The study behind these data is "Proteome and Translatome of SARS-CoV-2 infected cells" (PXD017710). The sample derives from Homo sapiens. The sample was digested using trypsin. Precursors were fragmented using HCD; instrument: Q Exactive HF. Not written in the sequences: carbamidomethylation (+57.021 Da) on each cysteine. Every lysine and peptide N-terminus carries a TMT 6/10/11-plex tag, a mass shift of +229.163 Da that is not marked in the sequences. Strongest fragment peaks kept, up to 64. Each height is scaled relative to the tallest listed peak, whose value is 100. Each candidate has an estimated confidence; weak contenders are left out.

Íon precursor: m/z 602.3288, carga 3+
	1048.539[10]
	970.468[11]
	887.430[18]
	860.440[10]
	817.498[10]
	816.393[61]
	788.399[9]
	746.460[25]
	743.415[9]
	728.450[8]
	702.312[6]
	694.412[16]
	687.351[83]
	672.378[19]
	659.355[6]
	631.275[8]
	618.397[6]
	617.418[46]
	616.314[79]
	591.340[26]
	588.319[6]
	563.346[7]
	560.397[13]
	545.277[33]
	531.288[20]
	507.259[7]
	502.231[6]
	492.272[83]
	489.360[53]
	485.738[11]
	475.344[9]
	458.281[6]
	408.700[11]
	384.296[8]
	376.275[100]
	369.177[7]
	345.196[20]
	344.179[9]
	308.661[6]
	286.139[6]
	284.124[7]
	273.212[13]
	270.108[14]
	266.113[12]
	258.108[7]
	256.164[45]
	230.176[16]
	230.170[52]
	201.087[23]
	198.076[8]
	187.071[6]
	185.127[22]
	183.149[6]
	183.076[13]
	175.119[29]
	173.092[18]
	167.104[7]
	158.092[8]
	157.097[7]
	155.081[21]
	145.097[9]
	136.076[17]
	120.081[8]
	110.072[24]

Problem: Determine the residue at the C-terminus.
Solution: Lysine, K.

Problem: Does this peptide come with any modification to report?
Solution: Modifications to report: none.

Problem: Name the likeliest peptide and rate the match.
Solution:
1) DAEAAEATAEGALK | secure, 99%

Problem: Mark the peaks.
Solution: 376.275 (y1); 687.351 (b5); 616.314 (b4); 816.393 (b6); 489.360 (y2); 230.170 (intact tag); 617.418 (y4); 545.277 (b3); 746.460 (y5); 201.087 (int AE); 185.127 (int AL); 155.081 (int AT-H2O); 345.196 (b1); 887.430 (b7); 173.092 (int AT); 183.076 (int AE-H2O); 560.397 (y3); 970.468 (b8-H2O); 817.498 (y6); 145.097 (int AT-CO); 788.399 (a6); 728.450 (y5-H2O); 258.108 (int AEG); 659.355 (a5); 588.319 (a4); 187.071 (int EG)

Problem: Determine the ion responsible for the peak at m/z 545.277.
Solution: The annotation at m/z 545.277 is b3, which stands for the first 3 residues (DAE), charge 1+.

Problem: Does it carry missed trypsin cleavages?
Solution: No missed sites.

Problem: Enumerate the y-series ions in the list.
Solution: y1, y2, y3, y4, y5 and y6.